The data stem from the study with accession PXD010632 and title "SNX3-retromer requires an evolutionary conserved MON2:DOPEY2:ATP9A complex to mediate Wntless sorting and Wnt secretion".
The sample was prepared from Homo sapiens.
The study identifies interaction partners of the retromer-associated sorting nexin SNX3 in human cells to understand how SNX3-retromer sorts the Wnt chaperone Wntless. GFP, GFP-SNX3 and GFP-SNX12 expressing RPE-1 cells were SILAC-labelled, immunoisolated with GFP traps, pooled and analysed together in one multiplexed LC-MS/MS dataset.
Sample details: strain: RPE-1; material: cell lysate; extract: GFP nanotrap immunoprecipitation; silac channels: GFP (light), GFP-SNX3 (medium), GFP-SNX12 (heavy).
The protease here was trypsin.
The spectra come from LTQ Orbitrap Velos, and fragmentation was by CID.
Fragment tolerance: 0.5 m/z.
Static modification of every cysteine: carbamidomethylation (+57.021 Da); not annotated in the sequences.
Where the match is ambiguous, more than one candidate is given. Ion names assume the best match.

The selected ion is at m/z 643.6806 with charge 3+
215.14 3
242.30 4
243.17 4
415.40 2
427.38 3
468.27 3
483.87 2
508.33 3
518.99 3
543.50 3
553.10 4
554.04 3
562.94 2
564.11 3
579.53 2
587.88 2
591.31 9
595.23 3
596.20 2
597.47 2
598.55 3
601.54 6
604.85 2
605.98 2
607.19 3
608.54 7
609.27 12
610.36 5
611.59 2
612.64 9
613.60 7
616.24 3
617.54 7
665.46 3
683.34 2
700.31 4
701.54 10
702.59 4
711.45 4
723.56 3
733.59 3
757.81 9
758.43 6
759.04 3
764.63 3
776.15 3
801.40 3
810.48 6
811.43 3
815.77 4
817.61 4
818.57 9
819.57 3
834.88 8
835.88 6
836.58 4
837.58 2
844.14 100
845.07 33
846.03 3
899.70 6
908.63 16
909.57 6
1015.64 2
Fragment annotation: [(215.14, "a2"), (242.30, "y2"), (243.17, "b2"), (508.33, "y9(2+)"), (665.46, "y6"), (701.54, "y13(2+)"), (757.81, "y14(2+)"), (844.14, "y16(2+)"), (908.63, "y17(2+)"), (1015.64, "y9")]
Shortlist:
* LEGDLSLADK(+8.01)DVTAK(+8.01)DSK(+8.01) (near certain, 99%)
Formula: C62[13C]18H137N15[15N]6O32 | Theoretical neutral mass: 1928.0164 Da | Backbone bonds with an ion: 7 of 17 | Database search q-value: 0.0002 | Source protein: Protein AHNAK2 (AHNAK2, Q8IVF2) | Species: Homo sapiens